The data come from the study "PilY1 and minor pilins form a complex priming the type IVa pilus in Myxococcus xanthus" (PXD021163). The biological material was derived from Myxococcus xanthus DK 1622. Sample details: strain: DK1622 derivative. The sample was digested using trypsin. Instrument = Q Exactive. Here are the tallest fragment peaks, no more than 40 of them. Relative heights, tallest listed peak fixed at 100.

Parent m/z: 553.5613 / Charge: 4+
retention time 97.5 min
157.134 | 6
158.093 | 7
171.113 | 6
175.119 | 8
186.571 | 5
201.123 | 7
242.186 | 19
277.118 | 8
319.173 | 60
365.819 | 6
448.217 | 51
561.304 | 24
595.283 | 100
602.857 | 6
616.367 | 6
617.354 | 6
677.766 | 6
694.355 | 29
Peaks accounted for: 158.093 y_1-NH3, 171.113 internal AV, 175.119 y_1, 242.186 b_2, 277.118 internal FE, 319.173 y_3, 448.217 y_4, 561.304 b_5, 595.283 y_5, 694.355 y_6
Ranked matches:
  LKGFDPYKLAVATLVFEGSR (confidence 90%)
Formula: C104H163N25O28; Theoretical neutral mass: 2210.2099 Da; Mass error: +2.8 ppm; Intensity explained: 86%; Backbone bonds with an ion: 7 of 19; Neutral mass: 2210.216 Da; Residues whose order the peaks leave open: L1-K2, G3-D5, P6-L14, G18-S19